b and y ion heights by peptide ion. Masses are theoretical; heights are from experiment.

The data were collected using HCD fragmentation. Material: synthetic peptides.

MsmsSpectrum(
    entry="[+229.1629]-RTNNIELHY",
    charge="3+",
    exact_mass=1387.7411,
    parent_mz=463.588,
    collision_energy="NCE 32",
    mass=[182.0812, 319.1401, 358.2061, 414.7481, 432.2242, 479.2694, 535.8114, 561.2667, 604.3409, 715.4048, 957.5315, 1070.6156],
    RelativeIntensity=[4, 6, 5, 8, 1, 100, 54, 1, 4, 1, 16, 5],
    ion=["y1", "y2", "b4 2+", "b5 2+", "y3", "b6 2+", "b7 2+", "y4", "b8 2+", "b4", "b6", "b7"]
)

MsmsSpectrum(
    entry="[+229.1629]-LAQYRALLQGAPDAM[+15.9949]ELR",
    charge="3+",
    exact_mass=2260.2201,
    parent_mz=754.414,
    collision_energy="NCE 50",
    mass=[175.1190, 288.2030, 343.2543, 414.2914, 417.2456, 431.2608, 466.7794, 523.3214, 542.3500, 579.8635, 643.8928, 672.4035, 705.4133, 707.9221, 813.9619, 861.5144, 932.5515, 1158.7196, 1343.7997],
    RelativeIntensity=[100, 71, 43, 47, 11, 10, 4, 8, 59, 7, 7, 12, 17, 4, 4, 4, 2, 4, 1],
    ion=["y1", "y2", "b1", "b2", "y3", "b5 2+", "b6 2+", "b7 2+", "b3", "b8 2+", "b9 2+", "b10 2+", "b4", "b11 2+", "b13 2+", "b5", "b6", "b8", "b10"]
)

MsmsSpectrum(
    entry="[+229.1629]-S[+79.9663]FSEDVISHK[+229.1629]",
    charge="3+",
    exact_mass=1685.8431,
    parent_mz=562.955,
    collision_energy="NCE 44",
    mass=[257.1710, 300.6870, 357.2290, 376.2757, 397.1686, 464.2767, 513.3347, 600.3667, 631.2690, 713.4507, 760.3116, 875.3386, 974.4070],
    RelativeIntensity=[36, 16, 2, 100, 8, 4, 30, 43, 2, 7, 5, 24, 4],
    ion=["y2 2+", "y3 2+", "y4 2+", "y1", "b1", "y6 2+", "y2", "y3", "b3", "y4", "b4", "b5", "b6"]
)

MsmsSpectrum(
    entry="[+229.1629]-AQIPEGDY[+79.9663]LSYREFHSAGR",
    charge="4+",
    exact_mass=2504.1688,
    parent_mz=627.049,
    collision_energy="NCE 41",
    mass=[175.1190, 232.1404, 264.1379, 301.2073, 303.1775, 390.2096, 429.2659, 480.2439, 527.2685, 542.3500, 561.7756, 605.2916, 661.8336, 674.3369, 768.4453, 783.3484, 803.3795, 840.8619, 869.3727, 940.4937, 982.4203],
    RelativeIntensity=[12, 2, 2, 29, 4, 11, 100, 2, 6, 32, 1, 10, 4, 4, 2, 7, 4, 2, 7, 1, 1],
    ion=["y1", "y2", "y5 2+", "b1", "y3", "y4", "b2", "y8 2+", "y5", "b3", "y9 2+", "y10 2+", "y11 2+", "y6", "b5", "y12 2+", "y7", "y13 2+", "y14 2+", "b7", "y16 2+"]
)

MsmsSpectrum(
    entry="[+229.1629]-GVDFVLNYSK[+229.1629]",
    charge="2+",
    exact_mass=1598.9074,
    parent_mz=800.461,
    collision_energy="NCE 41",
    mass=[287.1917, 376.2757, 386.2601, 463.3078, 501.2870, 626.3711, 648.3555, 740.4140, 747.4238, 853.4981, 860.5079, 952.5665, 974.5508, 1099.6349, 1137.6141, 1214.6619, 1224.6462],
    RelativeIntensity=[24, 25, 12, 19, 100, 14, 47, 16, 32, 14, 13, 4, 12, 5, 2, 2, 1],
    ion=["b1", "y1", "b2", "y2", "b3", "y3", "b4", "y4", "b5", "y5", "b6", "y6", "b7", "y7", "b8", "y8", "b9"]
)

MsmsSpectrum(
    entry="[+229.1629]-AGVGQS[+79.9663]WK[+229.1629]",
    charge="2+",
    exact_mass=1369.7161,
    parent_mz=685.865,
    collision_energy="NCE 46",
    mass=[301.2073, 358.2288, 376.2757, 457.2972, 514.3187, 562.3550, 642.3773],
    RelativeIntensity=[65, 100, 71, 46, 36, 28, 25],
    ion=["b1", "b2", "y1", "b3", "b4", "y2", "b5"]
)

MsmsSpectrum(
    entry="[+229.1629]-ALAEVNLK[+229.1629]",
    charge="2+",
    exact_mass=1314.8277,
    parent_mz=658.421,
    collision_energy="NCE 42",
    mass=[301.2073, 376.2757, 414.2914, 485.3285, 489.3598, 603.4027, 614.3711, 702.4711, 713.4395, 827.4824, 831.5137, 902.5508, 940.5665, 1015.6349],
    RelativeIntensity=[100, 66, 70, 52, 32, 36, 89, 20, 30, 31, 12, 12, 8, 8],
    ion=["b1", "y1", "b2", "b3", "y2", "y3", "b4", "y4", "b5", "b6", "y5", "y6", "b7", "y7"]
)

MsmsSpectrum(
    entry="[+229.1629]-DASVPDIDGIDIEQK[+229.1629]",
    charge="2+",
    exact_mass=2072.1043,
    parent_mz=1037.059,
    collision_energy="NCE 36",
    mass=[345.1971, 376.2757, 416.2343, 503.2663, 504.3343, 602.3347, 633.3769, 699.3875, 746.4610, 814.4144, 861.4879, 927.4985, 974.5720, 1031.5934, 1042.5254, 1099.5469, 1146.6204, 1212.6310, 1259.7045, 1327.6578, 1374.7314, 1440.7419, 1471.7842, 1569.7845, 1570.8525, 1657.8846, 1697.8431, 1728.9218],
    RelativeIntensity=[28, 24, 21, 100, 27, 83, 24, 1, 37, 37, 21, 6, 3, 49, 22, 5, 13, 4, 20, 15, 4, 3, 58, 2, 4, 4, 1, 4],
    ion=["b1", "y1", "b2", "b3", "y2", "b4", "y3", "b5", "y4", "b6", "y5", "b7", "y6", "y7", "b8", "b9", "y8", "b10", "y9", "b11", "y10", "b12", "y11", "b13", "y12", "y13", "b14", "y14"]
)